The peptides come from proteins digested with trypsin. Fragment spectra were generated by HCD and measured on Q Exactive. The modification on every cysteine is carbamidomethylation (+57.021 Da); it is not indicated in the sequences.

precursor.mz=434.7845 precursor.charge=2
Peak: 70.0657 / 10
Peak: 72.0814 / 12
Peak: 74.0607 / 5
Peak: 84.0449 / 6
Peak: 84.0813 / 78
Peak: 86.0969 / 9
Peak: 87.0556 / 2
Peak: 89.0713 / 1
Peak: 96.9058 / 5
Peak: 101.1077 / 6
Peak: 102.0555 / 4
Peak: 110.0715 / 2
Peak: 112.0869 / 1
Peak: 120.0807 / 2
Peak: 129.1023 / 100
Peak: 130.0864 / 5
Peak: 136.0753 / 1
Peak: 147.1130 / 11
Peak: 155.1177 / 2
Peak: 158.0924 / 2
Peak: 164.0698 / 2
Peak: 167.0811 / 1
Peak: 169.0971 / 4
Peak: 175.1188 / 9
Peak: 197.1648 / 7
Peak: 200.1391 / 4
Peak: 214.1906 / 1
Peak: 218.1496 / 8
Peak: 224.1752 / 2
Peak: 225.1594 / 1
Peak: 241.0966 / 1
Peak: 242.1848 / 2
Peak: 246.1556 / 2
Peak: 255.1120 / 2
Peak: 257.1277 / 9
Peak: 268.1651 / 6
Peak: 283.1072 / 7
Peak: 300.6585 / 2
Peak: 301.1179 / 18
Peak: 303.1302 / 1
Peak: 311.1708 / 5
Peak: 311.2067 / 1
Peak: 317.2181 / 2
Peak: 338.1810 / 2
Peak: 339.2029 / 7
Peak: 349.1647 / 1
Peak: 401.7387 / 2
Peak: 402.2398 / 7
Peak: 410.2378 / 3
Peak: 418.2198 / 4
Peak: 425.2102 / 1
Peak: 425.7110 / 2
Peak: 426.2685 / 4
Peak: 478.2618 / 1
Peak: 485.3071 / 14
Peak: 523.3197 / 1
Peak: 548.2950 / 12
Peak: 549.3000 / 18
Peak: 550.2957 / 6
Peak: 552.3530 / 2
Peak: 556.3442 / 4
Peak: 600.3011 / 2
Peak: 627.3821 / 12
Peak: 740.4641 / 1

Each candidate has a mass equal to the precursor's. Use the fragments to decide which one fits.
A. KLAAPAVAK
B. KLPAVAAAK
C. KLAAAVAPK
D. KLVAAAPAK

A, namely KLAAPAVAK.

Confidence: near certain, 99%
Peak annotations:
ion	m/z
y1	147.1130
y2	218.1496
y3	317.2181
y5	485.3071
y6	556.3442
y7	627.3821
y8	740.4641
b2	242.1848
b6	552.3530
y1-H2O	129.1023
y1-NH3	130.0864
y2-H2O	200.1391
b2-H2O	224.1752
b2-NH3	225.1594
b6-NH3^2	268.1651
a1	101.1077
a2	214.1906
precursor-NH3^2	426.2685
int. AAPA	311.1708
int. APAV	339.2029
Imm-P	70.0657
Imm-V	72.0814
Imm-K-NH3	84.0813
Imm-L/I	86.0969